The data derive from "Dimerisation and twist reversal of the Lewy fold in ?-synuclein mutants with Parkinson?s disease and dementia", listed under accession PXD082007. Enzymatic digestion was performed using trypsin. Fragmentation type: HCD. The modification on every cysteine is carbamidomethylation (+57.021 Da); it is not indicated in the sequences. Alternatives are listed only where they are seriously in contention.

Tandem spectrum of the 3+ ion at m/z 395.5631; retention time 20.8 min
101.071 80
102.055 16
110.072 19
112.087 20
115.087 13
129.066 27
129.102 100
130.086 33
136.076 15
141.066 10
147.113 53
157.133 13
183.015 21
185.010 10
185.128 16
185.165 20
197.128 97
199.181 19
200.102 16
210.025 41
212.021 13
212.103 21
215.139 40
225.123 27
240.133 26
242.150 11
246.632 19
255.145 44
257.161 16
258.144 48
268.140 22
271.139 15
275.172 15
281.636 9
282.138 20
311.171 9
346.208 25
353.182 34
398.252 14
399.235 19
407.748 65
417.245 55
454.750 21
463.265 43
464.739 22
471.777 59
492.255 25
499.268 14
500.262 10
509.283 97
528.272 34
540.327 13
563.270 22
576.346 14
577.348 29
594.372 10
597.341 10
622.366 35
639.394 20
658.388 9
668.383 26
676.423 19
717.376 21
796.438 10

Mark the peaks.
y1 at 147.113 | y2 at 275.172 | y3 at 346.208 | y4 at 417.245 | y6 at 658.388 | y7^2 at 407.748 | y8^2 at 471.777 | y1-H2O at 129.102 | y1-NH3 at 130.086 | y2-H2O at 257.161 | y2-NH3 at 258.144 | y5-NH3 at 528.272 | y7-NH3^2 at 399.235 | y8-NH3^2 at 463.265 | b2-H2O at 225.123 | b3-H2O at 353.182 | b4-H2O at 509.283 | b4-H2O^2 at 255.145 | b5-H2O at 622.366 | a1 at 102.055 | a2 at 215.139 | internal QA at 200.102 | internal LQ at 242.150 | internal QAA at 271.139 | internal LQR at 398.252 | Q immonium at 101.071 | R-NH3 immonium at 112.087

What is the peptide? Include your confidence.
ELQRLQAAQK
ID confidence: 99%
Other contenders: n/a

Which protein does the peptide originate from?
Kinesin-like protein KIF21A (KIF21A, Q7Z4S6), residues 731 to 740.

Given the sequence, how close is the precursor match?
The expected m/z is 395.5630, making the error +0.1 ppm.

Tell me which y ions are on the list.
y1, y2, y3, y4, y6, y7 and y8.